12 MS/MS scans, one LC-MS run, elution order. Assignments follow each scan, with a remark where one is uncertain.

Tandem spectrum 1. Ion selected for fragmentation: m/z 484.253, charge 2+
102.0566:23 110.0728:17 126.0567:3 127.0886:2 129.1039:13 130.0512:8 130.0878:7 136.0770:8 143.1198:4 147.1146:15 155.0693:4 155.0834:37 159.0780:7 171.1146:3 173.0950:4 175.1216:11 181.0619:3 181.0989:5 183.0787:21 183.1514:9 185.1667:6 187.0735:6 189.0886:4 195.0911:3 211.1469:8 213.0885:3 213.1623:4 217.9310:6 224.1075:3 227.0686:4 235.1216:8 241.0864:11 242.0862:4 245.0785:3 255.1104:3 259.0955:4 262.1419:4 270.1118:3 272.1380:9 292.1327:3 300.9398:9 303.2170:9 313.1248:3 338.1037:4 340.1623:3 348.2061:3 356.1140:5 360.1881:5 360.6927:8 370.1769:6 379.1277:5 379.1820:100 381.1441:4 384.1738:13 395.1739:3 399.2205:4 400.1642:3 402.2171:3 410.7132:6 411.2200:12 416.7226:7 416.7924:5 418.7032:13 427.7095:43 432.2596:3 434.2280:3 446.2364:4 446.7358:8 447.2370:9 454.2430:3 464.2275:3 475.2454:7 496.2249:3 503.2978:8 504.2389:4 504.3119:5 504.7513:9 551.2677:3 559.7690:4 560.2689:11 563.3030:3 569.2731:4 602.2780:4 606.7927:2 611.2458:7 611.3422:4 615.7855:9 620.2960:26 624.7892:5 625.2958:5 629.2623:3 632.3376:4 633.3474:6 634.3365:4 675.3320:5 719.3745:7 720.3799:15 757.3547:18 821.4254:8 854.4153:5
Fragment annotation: {"y7 2+": 379.1820, "y8 2+": 427.7095, "y6": 620.2960, "E immonium": 102.0566, "y7": 757.3547, "H immonium": 110.0728, "y1": 147.1146, "y8-H2O 2+": 418.7032, "y1-H2O": 129.1039, "a2": 183.1514, "b2": 211.1469, "p-H2O 2+": 475.2454, "y1-NH3": 130.0878, "y7-H2O 2+": 370.1769, "y8": 854.4153, "y6-H2O": 602.2780, "y2": 262.1419, "b3": 348.2061, "HGEA internal": 395.1739, "y4": 434.2280}
Proposed sequence: LPHGEATDK
Posterior probability: 99%
Other candidates: none found
Termini: one end was not made by the enzyme

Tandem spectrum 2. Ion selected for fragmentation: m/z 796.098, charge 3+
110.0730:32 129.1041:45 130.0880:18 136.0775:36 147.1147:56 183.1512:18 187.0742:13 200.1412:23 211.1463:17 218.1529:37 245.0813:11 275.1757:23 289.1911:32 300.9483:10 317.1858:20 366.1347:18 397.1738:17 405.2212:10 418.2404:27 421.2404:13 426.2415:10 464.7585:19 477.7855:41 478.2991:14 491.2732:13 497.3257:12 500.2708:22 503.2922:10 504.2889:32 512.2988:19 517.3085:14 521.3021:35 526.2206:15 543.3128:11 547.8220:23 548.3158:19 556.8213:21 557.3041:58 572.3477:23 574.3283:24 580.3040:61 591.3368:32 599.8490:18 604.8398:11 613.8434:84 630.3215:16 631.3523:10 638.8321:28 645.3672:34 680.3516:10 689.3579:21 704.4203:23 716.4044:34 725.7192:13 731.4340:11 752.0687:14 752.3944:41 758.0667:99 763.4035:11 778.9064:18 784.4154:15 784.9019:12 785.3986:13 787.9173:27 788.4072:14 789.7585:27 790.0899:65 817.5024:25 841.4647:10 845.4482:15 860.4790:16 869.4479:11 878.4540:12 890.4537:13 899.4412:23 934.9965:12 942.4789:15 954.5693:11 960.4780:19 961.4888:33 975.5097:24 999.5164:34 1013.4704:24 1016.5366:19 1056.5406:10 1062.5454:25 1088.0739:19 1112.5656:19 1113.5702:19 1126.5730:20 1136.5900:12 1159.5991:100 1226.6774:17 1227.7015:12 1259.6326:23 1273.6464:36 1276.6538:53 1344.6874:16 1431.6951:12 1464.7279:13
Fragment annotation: {"y11": 1159.5991, "y22 3+": 758.0667, "b12 2+": 613.8434, "p-NH3 3+": 790.0899, "y11 2+": 580.3040, "y1": 147.1147, "y1-H2O": 129.1041, "b9 2+": 477.7855, "y2": 218.1529, "y12": 1273.6464, "b10 2+": 521.3021, "H immonium": 110.0730, "y3": 289.1911, "b6": 591.3368, "y4": 418.2404, "p-H2O 3+": 789.7585, "b8": 817.5024, "y10": 1062.5454, "y9": 975.5097, "b7": 704.4203, "y2-H2O": 200.1412, "b11-H2O 2+": 547.8220, "y5-NH3": 500.2708, "b11 2+": 556.8213, "b10-H2O 2+": 512.2988, "y21 2+": 1088.0739, "a2": 183.1512, "y1-NH3": 130.0880, "b2": 211.1463, "b12": 1226.6774, "y8": 860.4790, "y13": 1344.6874, "y5": 517.3085, "y15 2+ iso1": 785.3986, "y21 3+": 725.7192, "b17 2+": 878.4540, "y14": 1431.6951, "y15 2+": 784.9019, "y22 2+": 1136.5900, "b18 2+": 934.9965, "b12-H2O 2+": 604.8398, "y7": 731.4340, "b9": 954.5693, "b17-H2O 2+": 869.4479, "DE internal": 245.0813, "b15 2+": 763.4035}
Proposed sequence: IPGSHVIIHSANPSDETLVEAAK with an M+1 precursor
Posterior probability: 99%
Other candidates: none found

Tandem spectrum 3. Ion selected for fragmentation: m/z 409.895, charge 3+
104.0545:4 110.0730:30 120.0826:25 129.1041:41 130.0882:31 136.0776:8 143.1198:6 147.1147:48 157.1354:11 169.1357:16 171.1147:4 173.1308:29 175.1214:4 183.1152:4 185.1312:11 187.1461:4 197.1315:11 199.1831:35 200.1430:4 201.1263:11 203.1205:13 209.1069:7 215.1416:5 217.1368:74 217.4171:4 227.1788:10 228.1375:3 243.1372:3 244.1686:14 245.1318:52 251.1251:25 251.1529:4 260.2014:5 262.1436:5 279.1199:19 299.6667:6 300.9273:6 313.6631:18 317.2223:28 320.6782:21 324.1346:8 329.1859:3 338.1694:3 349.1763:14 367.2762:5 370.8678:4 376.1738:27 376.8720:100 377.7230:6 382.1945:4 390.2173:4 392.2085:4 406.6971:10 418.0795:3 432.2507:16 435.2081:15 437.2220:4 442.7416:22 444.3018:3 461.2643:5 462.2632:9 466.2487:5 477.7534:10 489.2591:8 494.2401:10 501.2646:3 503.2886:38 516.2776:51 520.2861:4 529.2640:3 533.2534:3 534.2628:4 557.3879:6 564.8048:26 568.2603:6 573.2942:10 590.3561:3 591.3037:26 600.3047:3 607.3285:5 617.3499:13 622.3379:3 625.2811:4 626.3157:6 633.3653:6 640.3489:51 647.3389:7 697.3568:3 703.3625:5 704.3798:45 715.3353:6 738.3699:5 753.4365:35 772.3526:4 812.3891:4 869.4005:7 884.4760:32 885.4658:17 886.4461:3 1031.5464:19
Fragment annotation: {"y10 3+": 376.8720, "y9 2+": 516.2776, "y6": 640.3489, "y1": 147.1147, "y1-H2O": 129.1041, "y5": 503.2886, "y7": 753.4365, "y8": 884.4760, "y1-NH3": 130.0882, "H immonium": 110.0730, "y3": 317.2223, "PFM internal": 376.1738, "y10 2+": 564.8048, "F immonium": 120.0826, "y8 2+": 442.7416, "y6 2+": 320.6782, "y9": 1031.5464, "a2": 169.1357, "y4": 432.2507, "b2": 197.1315, "HAN[Deamidated] internal": 324.1346, "PFMI internal": 489.2591, "PFMIH internal": 626.3157, "y2": 260.2014, "M immonium": 104.0545, "MIH internal": 382.1945, "IHAN[Deamidated] internal": 437.2220, "FMI internal": 392.2085, "FMIH internal": 529.2640, "PFMIHA internal": 697.3568}
Proposed sequence: VPFMIHAN[Deamidated]GLK
Posterior probability: 99%
Other candidates: none found

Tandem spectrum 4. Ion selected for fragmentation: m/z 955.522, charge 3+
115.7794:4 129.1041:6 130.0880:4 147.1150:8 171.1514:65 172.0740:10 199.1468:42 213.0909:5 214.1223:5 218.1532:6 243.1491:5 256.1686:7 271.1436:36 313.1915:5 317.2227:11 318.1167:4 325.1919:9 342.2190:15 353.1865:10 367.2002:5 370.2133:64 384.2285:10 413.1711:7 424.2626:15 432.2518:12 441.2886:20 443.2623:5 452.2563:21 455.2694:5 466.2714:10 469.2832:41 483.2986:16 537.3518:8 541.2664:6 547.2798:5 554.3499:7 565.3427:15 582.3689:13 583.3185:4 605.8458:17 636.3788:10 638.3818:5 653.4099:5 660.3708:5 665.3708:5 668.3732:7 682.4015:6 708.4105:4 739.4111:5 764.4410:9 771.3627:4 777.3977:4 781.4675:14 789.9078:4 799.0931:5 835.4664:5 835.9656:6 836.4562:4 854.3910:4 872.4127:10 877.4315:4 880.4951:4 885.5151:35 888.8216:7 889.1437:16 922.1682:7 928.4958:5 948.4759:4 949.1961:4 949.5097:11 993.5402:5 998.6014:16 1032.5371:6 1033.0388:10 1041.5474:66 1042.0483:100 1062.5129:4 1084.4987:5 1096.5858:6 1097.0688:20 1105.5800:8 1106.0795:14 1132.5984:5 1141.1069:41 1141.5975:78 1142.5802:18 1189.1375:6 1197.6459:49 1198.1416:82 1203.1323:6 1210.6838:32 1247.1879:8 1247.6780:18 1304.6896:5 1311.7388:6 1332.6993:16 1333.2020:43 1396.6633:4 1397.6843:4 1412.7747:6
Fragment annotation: {"y19 2+ iso1": 1042.0483, "y22 2+ iso1": 1198.1416, "y19 2+": 1041.5474, "a2": 171.1514, "b4": 370.2133, "y22 2+": 1197.6459, "y25 2+ iso1": 1333.2020, "b2": 199.1468, "b5": 469.2832, "y21 2+": 1141.1069, "VGN internal": 271.1436, "y8": 885.5151, "y11": 1210.6838, "b5-NH3": 452.2563, "y20-NH3 2+": 1097.0688, "a5": 441.2886, "y11 2+": 605.8458, "y9": 998.6014, "y25 2+": 1332.6993, "a4": 342.2190, "b6-NH3": 565.3427, "b8": 781.4675, "y20 2+ iso1": 1106.0795, "b6": 582.3689, "y4": 432.2518, "y3": 317.2227, "GN internal": 172.0740, "GNVI internal": 384.2285, "b4-NH3": 353.1865, "y19-NH3 2+": 1033.0388, "b7-NH3": 636.3788, "b8-NH3": 764.4410, "y20 2+": 1105.5800, "y1": 147.1150, "b3": 256.1686, "PKLDDV internal": 668.3732, "PEAD internal": 413.1711, "y2": 218.1532, "y13": 1412.7747, "PEADK internal": 541.2664, "y15 2+ iso1": 835.9656, "y12": 1311.7388, "y22-NH3 2+": 1189.1375, "y19-H2O 2+": 1032.5371, "y1-H2O": 129.1041, "y15 2+": 835.4664, "y8 2+": 443.2623, "b7": 653.4099, "y5": 547.2798, "PD internal": 213.0909, "y6": 660.3708, "NV internal": 214.1223, "IAQ internal": 313.1915, "y17 2+": 928.4958, "y1-NH3": 130.0880}
Proposed sequence: VVGNVIAQPEADKETTPDIPKLDDVAK with an M+2 precursor
Posterior probability: 99%
Other candidates: none found
Protein match: DNA-directed RNA polymerase subunit beta' (rpoC, A0A9Q3SUC4)

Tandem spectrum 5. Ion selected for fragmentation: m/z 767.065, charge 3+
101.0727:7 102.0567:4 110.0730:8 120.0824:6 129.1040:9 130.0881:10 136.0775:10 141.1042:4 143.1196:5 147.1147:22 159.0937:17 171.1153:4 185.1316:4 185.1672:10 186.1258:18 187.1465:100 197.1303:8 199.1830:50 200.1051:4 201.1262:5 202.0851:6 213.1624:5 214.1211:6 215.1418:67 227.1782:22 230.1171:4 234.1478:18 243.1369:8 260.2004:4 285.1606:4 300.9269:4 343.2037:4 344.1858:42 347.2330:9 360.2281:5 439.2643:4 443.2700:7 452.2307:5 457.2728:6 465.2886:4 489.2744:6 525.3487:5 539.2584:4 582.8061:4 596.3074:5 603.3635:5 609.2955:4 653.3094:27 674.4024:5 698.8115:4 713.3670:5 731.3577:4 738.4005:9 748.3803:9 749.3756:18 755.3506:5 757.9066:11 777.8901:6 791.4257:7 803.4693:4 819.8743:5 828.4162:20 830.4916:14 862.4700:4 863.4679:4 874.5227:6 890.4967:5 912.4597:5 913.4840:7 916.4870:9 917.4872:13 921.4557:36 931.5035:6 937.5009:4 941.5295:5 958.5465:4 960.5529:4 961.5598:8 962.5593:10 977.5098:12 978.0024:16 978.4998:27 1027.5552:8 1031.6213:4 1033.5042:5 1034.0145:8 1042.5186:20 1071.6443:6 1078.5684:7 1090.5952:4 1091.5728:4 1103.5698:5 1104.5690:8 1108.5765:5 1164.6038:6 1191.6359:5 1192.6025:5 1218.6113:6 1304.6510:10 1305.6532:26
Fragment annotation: {"a2": 187.1465, "b2": 215.1418, "b3": 344.1858, "y15 2+": 921.4557, "y16 2+ iso1": 978.4998, "y1": 147.1147, "y14 2+": 828.4162, "y17 2+": 1042.5186, "y2": 234.1478, "W immonium": 159.0937, "y16 2+": 978.0024, "VI-CO internal": 185.1672, "y1-NH3": 130.0881, "y3": 347.2330, "y1-H2O": 129.1040, "LE internal": 243.1369, "y17-NH3 2+": 1034.0145, "H immonium": 110.0730, "y9": 1027.5552, "b2-H2O": 197.1303, "y7": 791.4257, "F immonium": 120.0824, "y13 2+": 777.8901, "b4": 457.2728, "VI internal": 213.1624, "y8": 890.4967, "y12 2+": 713.3670, "IS internal": 201.1262, "b4-H2O": 439.2643, "y10 2+": 582.8061, "E immonium": 102.0567}
Proposed sequence: TLEIWTENFHHVSEEVISK with an M+1 precursor
Posterior probability: 99%
Other candidates: none found

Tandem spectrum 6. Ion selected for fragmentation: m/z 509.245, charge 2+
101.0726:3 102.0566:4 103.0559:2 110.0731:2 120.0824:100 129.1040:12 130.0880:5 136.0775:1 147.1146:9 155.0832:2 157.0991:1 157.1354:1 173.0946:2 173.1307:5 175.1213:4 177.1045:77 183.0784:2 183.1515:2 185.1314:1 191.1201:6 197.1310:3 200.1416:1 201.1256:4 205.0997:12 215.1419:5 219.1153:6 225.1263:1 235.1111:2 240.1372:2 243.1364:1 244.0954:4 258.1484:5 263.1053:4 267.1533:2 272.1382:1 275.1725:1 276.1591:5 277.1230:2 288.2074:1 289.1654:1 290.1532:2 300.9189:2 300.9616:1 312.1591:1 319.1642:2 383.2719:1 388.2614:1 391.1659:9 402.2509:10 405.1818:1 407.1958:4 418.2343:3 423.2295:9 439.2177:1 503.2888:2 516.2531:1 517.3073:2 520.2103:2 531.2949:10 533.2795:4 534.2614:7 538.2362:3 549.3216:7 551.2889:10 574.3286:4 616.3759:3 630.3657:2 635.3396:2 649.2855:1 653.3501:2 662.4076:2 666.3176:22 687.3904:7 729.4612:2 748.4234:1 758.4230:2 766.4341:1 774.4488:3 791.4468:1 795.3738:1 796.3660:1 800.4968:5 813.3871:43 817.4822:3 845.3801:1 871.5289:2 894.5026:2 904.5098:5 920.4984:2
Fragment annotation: {"F immonium": 120.0824, "a2": 177.1045, "y6": 813.3871, "y5": 666.3176, "y1-H2O": 129.1040, "b2": 205.0997, "y4": 551.2889, "y1": 147.1146, "FDQ internal": 391.1659, "y3": 423.2295, "y4-NH3": 534.2614, "y1-NH3": 130.0880, "y2-H2O": 258.1484, "y2": 276.1591, "DQ internal": 244.0954, "E immonium": 102.0566, "FD internal": 263.1053, "y4-H2O": 533.2795, "y6 2+": 407.1958, "Q immonium": 101.0726, "FFDQ internal": 538.2362, "FD-CO internal": 235.1111, "DQFE internal": 520.2103, "FE internal": 277.1230, "y5-NH3": 649.2855, "QFE internal": 405.1818, "y6-NH3": 796.3660, "y6-H2O": 795.3738}
Proposed sequence: GFFDQFEK
Posterior probability: 99%
Other candidates: none found
Termini: one end was not made by the enzyme

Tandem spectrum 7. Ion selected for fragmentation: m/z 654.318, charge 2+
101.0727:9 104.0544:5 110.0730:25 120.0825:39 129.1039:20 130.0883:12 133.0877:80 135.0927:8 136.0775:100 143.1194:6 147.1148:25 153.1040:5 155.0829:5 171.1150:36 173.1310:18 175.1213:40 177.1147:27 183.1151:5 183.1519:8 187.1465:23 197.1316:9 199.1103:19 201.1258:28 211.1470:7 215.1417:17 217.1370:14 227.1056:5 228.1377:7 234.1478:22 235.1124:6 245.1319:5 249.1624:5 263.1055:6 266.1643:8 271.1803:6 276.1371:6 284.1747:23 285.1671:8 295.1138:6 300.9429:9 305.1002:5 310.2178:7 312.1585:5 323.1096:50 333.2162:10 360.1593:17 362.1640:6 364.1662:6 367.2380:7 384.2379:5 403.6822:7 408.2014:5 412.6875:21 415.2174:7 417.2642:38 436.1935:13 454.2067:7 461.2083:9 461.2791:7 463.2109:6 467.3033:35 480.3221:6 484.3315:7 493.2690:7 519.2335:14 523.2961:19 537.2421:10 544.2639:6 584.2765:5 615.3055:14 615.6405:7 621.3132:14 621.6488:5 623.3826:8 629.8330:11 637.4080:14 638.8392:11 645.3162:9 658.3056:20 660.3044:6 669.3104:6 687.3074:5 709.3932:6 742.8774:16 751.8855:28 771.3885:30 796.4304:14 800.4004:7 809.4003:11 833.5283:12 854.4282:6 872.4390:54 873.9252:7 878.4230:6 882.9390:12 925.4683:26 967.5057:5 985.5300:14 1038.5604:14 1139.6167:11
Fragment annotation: {"Y immonium": 136.0775, "y7": 872.4390, "b2": 323.1096, "y6": 771.3885, "y1": 147.1148, "H immonium": 110.0730, "y2": 284.1747, "y5": 658.3056, "y1-H2O": 129.1039, "y8": 985.5300, "b4-H2O": 519.2335, "b3": 436.1935, "y1-NH3": 130.0883, "b4": 537.2421, "p-H2O 2+": 645.3162, "y2-H2O": 266.1643, "y3": 415.2174, "y8 2+": 493.2690, "y4": 544.2639, "a2": 295.1138, "y7-H2O": 854.4282, "M immonium": 104.0544, "b2-H2O": 305.1002, "y8-H2O": 967.5057, "a3": 408.2014}
Proposed sequence: [Formyl]-MYLTLNEMHK
Posterior probability: 75%
Other candidates: none found

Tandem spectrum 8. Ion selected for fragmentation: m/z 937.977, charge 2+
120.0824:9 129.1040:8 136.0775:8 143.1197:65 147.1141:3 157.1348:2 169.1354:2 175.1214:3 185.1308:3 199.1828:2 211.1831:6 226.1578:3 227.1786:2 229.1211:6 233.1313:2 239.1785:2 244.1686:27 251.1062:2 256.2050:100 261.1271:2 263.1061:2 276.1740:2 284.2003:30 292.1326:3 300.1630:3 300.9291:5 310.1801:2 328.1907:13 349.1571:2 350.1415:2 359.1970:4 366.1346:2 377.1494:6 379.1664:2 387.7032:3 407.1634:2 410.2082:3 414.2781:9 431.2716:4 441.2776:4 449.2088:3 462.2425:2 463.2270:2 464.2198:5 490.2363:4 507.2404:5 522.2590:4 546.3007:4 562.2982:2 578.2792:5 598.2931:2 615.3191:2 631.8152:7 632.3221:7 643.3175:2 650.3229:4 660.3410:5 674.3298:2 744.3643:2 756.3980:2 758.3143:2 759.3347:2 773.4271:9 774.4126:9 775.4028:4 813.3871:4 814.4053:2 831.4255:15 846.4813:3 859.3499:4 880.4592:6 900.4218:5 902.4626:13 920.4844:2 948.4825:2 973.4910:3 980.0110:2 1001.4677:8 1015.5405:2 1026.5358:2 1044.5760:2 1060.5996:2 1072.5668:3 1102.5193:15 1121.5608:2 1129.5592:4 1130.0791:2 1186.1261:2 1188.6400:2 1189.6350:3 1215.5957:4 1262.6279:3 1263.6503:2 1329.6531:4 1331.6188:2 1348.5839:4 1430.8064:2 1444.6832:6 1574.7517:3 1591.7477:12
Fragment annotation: {"a2": 256.2050, "a1": 143.1197, "b2": 284.2003, "y2": 244.1686, "y9": 1102.5193, "y13": 1591.7477, "F immonium": 120.0824, "b6": 773.4271, "Y immonium": 136.0775, "y1-H2O": 129.1040, "y8": 1001.4677, "y12": 1444.6832, "FDN internal": 377.1494, "b5": 660.3410, "y7": 900.4218, "y5": 650.3229, "y10": 1215.5957, "IFDN internal": 490.2363, "b3": 431.2716, "y4": 522.2590, "b4": 546.3007, "y6": 813.3871, "y11": 1329.6531, "y3": 359.1970, "y2-H2O": 226.1578, "y1": 147.1141, "YQ internal": 292.1326, "SY internal": 251.1062, "QYD internal": 407.1634, "b5-NH3": 643.3175, "SYQ internal": 379.1664, "b6-NH3": 756.3980, "FD internal": 263.1061}
Proposed sequence: [Carbamidomethyl]-LIFDNLTTSYQYDPK
Posterior probability: 65%
Other candidates: none found

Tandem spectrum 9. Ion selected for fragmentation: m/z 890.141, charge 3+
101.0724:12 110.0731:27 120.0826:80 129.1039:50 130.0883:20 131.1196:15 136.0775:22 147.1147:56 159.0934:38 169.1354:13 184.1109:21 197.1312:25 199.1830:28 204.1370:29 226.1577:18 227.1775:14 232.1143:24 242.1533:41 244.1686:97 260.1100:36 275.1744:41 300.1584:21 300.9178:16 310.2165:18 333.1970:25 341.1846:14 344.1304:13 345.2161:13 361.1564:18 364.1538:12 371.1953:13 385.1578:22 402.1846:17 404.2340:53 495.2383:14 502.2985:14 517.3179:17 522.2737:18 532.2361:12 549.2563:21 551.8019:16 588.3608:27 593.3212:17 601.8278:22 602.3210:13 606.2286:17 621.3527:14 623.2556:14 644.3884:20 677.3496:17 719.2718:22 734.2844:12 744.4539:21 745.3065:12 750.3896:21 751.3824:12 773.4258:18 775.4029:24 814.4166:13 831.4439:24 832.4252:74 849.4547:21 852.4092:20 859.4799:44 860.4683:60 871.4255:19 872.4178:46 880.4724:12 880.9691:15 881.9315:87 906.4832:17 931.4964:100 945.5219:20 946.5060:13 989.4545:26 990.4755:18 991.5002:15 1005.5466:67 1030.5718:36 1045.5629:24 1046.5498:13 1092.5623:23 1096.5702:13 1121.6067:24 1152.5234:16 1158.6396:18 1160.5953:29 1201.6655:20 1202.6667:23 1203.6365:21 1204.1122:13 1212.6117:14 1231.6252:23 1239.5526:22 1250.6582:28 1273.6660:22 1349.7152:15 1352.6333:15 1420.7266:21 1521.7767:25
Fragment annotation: {"y2": 244.1686, "F immonium": 120.0826, "b10": 1005.5466, "y1": 147.1147, "y1-H2O": 129.1039, "a2": 199.1830, "H immonium": 110.0731, "y8": 989.4545, "b8-H2O": 831.4439, "b12 iso1": 1202.6667, "Y immonium": 136.0775, "y10": 1239.5526, "b8": 849.4547, "IDA internal": 300.1584, "b7": 750.3896, "y7": 852.4092, "b12": 1201.6655, "y1-NH3": 130.0883, "PVI internal": 310.2165, "y2-H2O": 226.1577, "b9": 906.4832, "b11 2+": 551.8019, "y9": 1152.5234, "y15 2+": 880.9691, "y11": 1352.6333, "y8 2+": 495.2383, "b6": 621.3527, "b2": 227.1775, "y3": 345.2161, "IDAA internal": 371.1953}
Proposed sequence: IIDAAHEVGVPVILSYHDFNMTPK with an M+2 precursor
Posterior probability: 99%
Other candidates: none found

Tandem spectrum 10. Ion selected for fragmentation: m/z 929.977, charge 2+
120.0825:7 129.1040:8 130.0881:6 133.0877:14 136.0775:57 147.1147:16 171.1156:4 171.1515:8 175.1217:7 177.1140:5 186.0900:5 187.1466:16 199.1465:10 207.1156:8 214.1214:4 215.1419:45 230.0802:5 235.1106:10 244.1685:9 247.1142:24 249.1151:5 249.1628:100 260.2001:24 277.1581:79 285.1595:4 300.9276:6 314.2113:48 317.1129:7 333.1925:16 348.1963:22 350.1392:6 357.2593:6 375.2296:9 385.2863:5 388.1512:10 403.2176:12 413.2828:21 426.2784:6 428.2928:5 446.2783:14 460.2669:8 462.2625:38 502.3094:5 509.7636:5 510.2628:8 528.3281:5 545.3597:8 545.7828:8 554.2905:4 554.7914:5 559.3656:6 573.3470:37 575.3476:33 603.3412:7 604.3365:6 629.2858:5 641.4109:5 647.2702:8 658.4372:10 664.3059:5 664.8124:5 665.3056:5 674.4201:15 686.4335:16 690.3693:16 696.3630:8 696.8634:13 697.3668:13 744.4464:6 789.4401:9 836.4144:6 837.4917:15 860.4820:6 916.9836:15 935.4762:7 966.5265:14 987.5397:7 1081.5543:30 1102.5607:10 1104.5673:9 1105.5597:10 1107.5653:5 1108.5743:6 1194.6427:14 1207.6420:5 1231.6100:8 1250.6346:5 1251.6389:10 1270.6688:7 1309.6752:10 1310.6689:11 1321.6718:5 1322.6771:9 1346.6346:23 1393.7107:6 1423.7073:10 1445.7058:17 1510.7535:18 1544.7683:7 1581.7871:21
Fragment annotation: {"a2": 249.1628, "b2": 277.1581, "Y immonium": 136.0775, "y4": 462.2625, "y5": 575.3476, "y9": 1081.5543, "y2": 260.2001, "b3": 348.1963, "y14": 1581.7871, "y13": 1510.7535, "y1": 147.1147, "y6": 674.4201, "y7": 837.4917, "y10": 1194.6427, "y8": 966.5265, "y11 iso1": 1310.6689, "y12": 1423.7073, "y11": 1309.6752, "ASND internal": 388.1512, "y3": 375.2296, "y1-H2O": 129.1040, "b6-NH3": 647.2702, "SND internal": 317.1129, "y1-NH3": 130.0881, "b6 iso1": 665.3056, "b6": 664.3059}
Proposed sequence: IYASNDLDEYVISDLK with an M+1 precursor
Posterior probability: 99%
Other candidates: none found

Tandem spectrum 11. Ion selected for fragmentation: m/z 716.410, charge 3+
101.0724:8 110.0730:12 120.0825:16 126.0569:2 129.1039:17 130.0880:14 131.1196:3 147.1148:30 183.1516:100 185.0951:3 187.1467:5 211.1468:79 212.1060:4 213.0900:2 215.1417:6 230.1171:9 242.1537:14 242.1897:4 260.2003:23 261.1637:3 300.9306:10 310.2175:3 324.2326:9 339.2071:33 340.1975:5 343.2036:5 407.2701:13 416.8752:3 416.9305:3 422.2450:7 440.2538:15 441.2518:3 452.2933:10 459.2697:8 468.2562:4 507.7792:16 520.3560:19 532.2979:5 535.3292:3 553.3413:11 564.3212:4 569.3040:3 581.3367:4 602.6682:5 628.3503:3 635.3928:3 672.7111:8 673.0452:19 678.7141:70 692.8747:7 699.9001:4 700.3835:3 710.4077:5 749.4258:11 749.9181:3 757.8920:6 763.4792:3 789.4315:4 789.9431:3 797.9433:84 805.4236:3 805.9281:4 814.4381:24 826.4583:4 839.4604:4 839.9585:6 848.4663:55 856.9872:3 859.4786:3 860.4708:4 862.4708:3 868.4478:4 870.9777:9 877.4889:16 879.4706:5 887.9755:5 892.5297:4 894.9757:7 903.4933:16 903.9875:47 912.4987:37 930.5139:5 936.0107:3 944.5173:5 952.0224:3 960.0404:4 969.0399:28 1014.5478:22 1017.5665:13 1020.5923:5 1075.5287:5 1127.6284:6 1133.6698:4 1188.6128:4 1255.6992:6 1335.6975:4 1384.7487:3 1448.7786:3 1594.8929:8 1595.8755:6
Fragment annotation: no assignments
Proposed sequence: unassigned

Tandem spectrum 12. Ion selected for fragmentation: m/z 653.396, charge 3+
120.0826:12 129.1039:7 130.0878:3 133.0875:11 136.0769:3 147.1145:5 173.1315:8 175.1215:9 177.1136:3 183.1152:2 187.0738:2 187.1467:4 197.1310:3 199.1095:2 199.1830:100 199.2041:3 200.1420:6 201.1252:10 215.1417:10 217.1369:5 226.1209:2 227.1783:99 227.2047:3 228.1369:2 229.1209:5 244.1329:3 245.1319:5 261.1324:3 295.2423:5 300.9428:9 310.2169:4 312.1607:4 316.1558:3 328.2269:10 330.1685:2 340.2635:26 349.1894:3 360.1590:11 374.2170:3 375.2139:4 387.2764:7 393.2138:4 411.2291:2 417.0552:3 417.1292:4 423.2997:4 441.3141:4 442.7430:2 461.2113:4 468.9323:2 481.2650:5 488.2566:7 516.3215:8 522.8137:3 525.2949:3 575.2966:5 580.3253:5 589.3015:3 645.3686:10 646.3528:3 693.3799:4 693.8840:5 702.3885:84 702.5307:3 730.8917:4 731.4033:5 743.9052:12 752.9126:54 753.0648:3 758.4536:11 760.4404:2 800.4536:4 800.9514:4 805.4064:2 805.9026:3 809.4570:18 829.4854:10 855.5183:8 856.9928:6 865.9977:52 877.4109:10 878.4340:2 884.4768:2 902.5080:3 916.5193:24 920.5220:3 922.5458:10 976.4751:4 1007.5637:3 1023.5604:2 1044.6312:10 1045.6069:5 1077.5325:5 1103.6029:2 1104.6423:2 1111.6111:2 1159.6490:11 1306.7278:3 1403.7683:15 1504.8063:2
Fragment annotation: {"a2": 199.1830, "b2": 227.1783, "y12 2+": 702.3885, "y13 2+": 752.9126, "y15 2+": 865.9977, "b3": 340.2635, "y8": 916.5193, "y14 2+": 809.4570, "y12": 1403.7683, "F immonium": 120.0826, "y13-H2O 2+": 743.9052, "PFD internal": 360.1590, "y10": 1159.6490, "y6": 758.4536, "y7": 829.4854, "y16 2+": 922.5458, "IT internal": 215.1417, "LIT internal": 328.2269, "y5": 645.3686, "y1": 175.1215, "y4": 516.3215, "PFDK internal": 488.2566, "y3": 387.2764, "y15-H2O 2+": 856.9928, "y10 2+": 580.3253, "PF-CO internal": 217.1369, "PF internal": 245.1319, "y12-NH3 2+": 693.8840, "IT-CO internal": 187.1467, "y14-NH3 2+": 800.9514, "LLIT internal": 441.3141, "y12-H2O 2+": 693.3799, "TPFD internal": 461.2113, "LIT-H2O internal": 310.2169, "y14-H2O 2+": 800.4536, "y9 2+": 522.8137, "DK internal": 244.1329, "IT-H2O internal": 197.1310, "y11": 1306.7278, "y13": 1504.8063, "TP internal": 199.1095}
Proposed sequence: ILLITPFDKSALEEIVR with an M+1 precursor
Posterior probability: 99%
Other candidates: none found

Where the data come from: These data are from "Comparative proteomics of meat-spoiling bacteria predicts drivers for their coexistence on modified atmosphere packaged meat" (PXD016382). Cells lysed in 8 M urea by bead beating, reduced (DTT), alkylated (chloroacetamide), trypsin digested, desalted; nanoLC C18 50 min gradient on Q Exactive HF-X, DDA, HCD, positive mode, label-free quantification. Proteins were subjected to digestion with trypsin. Mass spectrometer Q Exactive HF-X, fragmentation HCD.